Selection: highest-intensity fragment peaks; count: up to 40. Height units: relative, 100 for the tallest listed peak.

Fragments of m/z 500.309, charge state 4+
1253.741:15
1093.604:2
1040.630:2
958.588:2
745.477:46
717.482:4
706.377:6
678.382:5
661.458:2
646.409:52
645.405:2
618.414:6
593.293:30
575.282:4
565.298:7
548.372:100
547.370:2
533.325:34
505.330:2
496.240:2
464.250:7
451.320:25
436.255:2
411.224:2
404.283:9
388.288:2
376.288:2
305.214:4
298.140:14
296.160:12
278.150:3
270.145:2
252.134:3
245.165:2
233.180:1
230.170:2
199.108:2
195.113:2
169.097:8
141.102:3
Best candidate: [+304.2071]-VELVPPTPAEIPK[+304.2071]
Assignment confidence: 0.99
Runners-up: none in contention
Mods: a TMTpro tag on the N-terminus and a TMTpro tag on K13; Molecular formula: C81[13C]14H158N16[15N]4O25; Calculated monoisotopic mass: 1997.2058 Da; Share of listed intensity explained: 91%; From protein: ATP synthase subunit g (ATP5MG, A0A9F2NVN1); Residues: 40-52; Measured neutral mass: 1997.207 Da; Residues the ladder does not order: P5-T7, P8-E10
Explained peaks:
- y1+, 451.320
- y2+, 548.372
- y3+, 661.458
- y6+, 958.588
- y9+, 1253.741
- b1+, 404.283
- b2+, 533.325
- b3+, 646.409
- b4+, 745.477
- b7+, 1040.630
- a1+, 376.288
- a2+, 505.330
- a3+, 618.414
- a4+, 717.482
- internal PA-CO, 141.102
- internal PA, 169.097
- internal PP, 195.113
- internal PT, 199.108
- internal TPA-H2O, 252.134
- internal TPA, 270.145
- internal PPT-H2O, 278.150
- internal PPT, 296.160
- internal PAE, 298.140
- internal PAEI, 411.224
- internal PPTPA, 464.250
- internal PTPAE, 496.240
- internal PPTPAE, 593.293
- intact tag, 305.214

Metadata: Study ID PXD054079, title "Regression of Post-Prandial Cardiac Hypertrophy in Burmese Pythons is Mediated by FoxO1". Biological source: Python bivittatus. Experimental condition: material: heart ventricle tissue; mixed: pooled feeding timepoints (TMT multiplex). Protease for the digest: trypsin. Acquisition instrument: Q Exactive HF-X. Fragment m/z values are singly charged equivalents where a charge could be assigned, and as recorded otherwise.